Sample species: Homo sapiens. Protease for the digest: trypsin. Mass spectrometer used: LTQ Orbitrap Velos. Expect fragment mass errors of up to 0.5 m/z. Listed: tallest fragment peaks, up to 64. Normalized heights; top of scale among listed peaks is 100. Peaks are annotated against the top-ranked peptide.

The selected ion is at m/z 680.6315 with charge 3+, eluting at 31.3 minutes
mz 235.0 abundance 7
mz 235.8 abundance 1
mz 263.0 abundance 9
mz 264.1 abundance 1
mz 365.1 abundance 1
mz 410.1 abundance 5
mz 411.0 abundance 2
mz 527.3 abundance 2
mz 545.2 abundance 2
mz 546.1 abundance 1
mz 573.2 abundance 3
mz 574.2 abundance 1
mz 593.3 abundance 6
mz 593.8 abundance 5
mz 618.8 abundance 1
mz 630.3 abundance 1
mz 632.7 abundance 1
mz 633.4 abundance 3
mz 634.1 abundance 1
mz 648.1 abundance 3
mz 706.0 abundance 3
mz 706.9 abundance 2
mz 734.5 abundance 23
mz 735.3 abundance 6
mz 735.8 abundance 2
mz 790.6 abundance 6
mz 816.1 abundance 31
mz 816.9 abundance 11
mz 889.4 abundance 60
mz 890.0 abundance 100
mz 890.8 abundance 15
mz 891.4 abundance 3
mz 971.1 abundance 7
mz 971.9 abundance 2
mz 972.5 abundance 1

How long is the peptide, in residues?
Residue count: 17.

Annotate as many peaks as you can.
- 235.0: a2
- 263.0: b2
- 410.1: b3
- 411.0: b3 13C
- 545.2: a4
- 573.2: b4
- 574.2: b4 13C
- 593.3: y15(3+)
- 734.5: y13(2+)
- 816.1: y14(2+)
- 889.4: y15(2+)
- 890.0: b15(2+)
- 971.1: y16(2+)

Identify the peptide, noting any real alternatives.
VYFYGDEISFSCHETSR, probability 99%